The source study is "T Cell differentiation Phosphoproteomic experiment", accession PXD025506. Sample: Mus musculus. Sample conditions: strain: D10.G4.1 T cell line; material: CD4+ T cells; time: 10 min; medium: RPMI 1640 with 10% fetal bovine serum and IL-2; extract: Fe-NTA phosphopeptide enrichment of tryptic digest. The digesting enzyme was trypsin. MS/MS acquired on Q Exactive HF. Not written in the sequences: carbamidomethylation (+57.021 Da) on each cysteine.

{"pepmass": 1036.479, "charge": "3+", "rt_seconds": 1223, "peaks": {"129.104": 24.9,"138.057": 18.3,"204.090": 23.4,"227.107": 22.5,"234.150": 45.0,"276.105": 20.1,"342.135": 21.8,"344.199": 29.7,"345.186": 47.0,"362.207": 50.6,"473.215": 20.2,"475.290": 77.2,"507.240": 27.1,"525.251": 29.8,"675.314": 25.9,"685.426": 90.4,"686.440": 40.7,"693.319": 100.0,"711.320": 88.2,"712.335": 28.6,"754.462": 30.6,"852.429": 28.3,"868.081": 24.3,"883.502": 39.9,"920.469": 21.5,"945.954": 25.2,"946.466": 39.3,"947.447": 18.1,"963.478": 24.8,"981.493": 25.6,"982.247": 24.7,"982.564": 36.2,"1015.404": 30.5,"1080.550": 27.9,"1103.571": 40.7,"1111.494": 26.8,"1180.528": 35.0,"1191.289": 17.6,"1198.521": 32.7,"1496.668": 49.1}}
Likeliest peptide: GHTQTWPDTSSPEVM[+15.9949]QTQVES[+79.9663]PLLQSK
ID confidence: 0.90
Next best: -
Bond coverage: 10 of 26 | Neutral mass: 3106.415 Da
Ion assignments: 129.104 is y1-18, 204.090 is b4-17(2+), 234.150 is y2, 276.105 is int M[+15.9949]Q, 344.199 is y3-18, 345.186 is y3-17, 362.207 is y3, 475.290 is y4, 507.240 is b5-18, 525.251 is b5, 685.426 is y6, 693.319 is b6-18, 711.320 is b6, 754.462 is y7-98, 852.429 is y7, 883.502 is y8-98, 946.466 is y16-18(2+), 963.478 is y8-18, 982.564 is y9-98, 1080.550 is y9, 1111.494 is b10, 1180.528 is b11-18, 1198.521 is b11